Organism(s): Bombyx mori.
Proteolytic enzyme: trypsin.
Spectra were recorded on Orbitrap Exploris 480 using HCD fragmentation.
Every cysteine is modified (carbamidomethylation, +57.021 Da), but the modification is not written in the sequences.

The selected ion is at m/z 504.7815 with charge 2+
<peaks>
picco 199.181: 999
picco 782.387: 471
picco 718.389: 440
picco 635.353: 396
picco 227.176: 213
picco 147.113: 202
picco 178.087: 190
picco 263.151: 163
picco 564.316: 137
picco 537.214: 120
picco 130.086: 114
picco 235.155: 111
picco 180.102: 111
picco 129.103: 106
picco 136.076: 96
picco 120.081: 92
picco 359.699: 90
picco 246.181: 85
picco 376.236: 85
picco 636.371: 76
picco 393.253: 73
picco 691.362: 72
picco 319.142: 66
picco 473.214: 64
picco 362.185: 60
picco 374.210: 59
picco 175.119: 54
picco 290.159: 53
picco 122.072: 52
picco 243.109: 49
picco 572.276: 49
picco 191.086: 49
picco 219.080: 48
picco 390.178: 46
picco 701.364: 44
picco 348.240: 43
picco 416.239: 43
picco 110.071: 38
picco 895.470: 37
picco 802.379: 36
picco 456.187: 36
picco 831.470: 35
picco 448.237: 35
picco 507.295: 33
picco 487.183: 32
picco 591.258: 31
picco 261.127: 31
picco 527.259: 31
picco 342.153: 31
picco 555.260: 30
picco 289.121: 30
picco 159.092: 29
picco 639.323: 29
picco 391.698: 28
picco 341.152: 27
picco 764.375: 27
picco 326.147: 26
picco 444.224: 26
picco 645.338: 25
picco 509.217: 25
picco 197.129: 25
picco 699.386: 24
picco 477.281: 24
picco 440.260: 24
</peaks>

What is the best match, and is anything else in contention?
1. LIM(+15.99)AGNFVK [99%]

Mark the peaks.
147.11: y1 +K
246.18: y2 +V
393.25: y3 +F
507.30: y4 +N
564.32: y5 +G
635.35: y6 +A
782.39: y7 +M(+15.99)
391.70: y7^2
895.47: y8 +I
448.24: y8^2
227.18: b2 +LI
374.21: b3 +M(+15.99)
129.10: y1-H2O
130.09: y1-NH3
718.39: y7-CH4SO
359.70: y7-CH4SO^2
831.47: y8-CH4SO
416.24: y8-CH4SO^2
699.39: b7-CH4SO
199.18: a2
191.09: internal M(+15.99)A-CO
219.08: internal M(+15.99)A
243.11: internal AGN
261.13: internal IM(+15.99)
319.14: internal GNF
390.18: internal AGNF
120.08: imm. F